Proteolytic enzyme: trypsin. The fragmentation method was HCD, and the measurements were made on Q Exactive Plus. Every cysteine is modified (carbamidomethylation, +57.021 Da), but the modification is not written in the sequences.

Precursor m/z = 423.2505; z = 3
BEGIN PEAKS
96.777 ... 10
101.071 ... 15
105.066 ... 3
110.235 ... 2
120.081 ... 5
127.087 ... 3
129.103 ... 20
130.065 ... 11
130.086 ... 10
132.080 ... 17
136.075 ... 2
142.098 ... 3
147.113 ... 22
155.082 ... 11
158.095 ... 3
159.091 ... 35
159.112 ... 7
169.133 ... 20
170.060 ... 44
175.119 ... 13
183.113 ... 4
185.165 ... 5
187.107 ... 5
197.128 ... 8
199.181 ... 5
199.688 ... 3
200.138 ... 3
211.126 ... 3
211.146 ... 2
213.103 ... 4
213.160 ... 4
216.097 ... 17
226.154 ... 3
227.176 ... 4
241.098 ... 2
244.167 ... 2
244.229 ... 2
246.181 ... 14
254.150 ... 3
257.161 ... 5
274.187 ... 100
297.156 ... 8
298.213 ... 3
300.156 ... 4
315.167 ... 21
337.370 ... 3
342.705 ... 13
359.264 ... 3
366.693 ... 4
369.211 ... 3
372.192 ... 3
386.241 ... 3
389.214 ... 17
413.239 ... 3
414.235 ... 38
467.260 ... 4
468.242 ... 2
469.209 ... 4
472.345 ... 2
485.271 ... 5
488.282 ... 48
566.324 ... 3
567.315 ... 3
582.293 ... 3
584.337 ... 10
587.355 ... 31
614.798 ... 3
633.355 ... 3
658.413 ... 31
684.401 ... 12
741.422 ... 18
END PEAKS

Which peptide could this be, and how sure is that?
VSQVLGPVVDVR - 0.99

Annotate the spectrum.
101.07 -> imm Q | 127.09 -> internal GP-CO | 155.08 -> internal GP | 158.10 -> y1-NH3 | 159.11 -> a2 | 169.13 -> internal PV-CO | 175.12 -> y1 | 185.17 -> internal VL-CO | 187.11 -> b2 | 197.13 -> internal PV | 213.16 -> internal VL | 216.10 -> internal SQ | 254.15 -> internal GPV | 257.16 -> y2-NH3 | 274.19 -> y2 | 297.16 -> b3-H2O | 315.17 -> b3 | 342.71 -> y6^2 | 372.19 -> y3-NH3 | 386.24 -> a4 | 389.21 -> y3 | 413.24 -> internal VVDV | 414.24 -> b4 | 488.28 -> y4 | 566.32 -> b6-H2O | 567.32 -> b6-NH3 | 584.34 -> b6 | 587.36 -> y5 | 684.40 -> y6 | 741.42 -> y7

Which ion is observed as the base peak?
The m/z 274.187 peak is y2, meaning the last 2 residues (VR), charge 1+.

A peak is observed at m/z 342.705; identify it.
The ion y6^2 accounts for m/z 342.705: the last 6 residues (PVVDVR), charge 2+.